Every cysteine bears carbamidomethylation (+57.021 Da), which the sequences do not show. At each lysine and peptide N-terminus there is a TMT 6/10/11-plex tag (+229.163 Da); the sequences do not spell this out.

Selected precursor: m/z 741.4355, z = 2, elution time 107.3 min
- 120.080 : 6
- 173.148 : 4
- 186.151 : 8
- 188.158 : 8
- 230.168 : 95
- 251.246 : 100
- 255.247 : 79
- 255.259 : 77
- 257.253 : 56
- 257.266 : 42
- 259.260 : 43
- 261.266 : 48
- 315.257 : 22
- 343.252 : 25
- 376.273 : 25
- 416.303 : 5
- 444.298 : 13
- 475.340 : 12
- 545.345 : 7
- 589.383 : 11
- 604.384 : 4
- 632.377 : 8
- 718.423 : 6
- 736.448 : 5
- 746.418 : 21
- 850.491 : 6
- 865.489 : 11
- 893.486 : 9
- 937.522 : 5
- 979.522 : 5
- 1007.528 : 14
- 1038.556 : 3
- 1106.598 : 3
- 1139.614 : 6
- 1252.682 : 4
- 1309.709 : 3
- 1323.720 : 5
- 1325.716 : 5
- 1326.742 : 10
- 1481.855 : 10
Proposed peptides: {"LTTSNFNVK": "99%"}
Elemental formula: C61[13C]8H114N14[15N]2O19
Precursor error: -6.1 ppm
Share of listed intensity explained: 40%
Backbone bonds with an ion: 8 of 8
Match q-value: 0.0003
From protein: Vitellogenin domain-containing protein (MGAL_10B060088, A0A8B6F476)
Position in protein: 1226-1234
Observed mass: 1480.856 Da
Stretches of unproven order: none
Ion assignments: imm(F) = 120.080; intact tag = 230.168; a1 = 315.257; b1 = 343.252; y1 = 376.273; a2 = 416.303; b2 = 444.298; y2 = 475.340; b3 = 545.345; y3 = 589.383; a4 = 604.384; b4 = 632.377; a5 = 718.423; y4 = 736.448; b5 = 746.418; y5 = 850.491; a6 = 865.489; b6 = 893.486; y6 = 937.522; b7 = 1007.528; b8 = 1106.598; y8 = 1139.614; precursor = 1481.855

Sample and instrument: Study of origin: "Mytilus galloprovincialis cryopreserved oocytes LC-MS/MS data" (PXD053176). Sample organism: Mytilus galloprovincialis. Enzymatic digestion was performed using trypsin. Instrument used: LTQ Orbitrap Elite.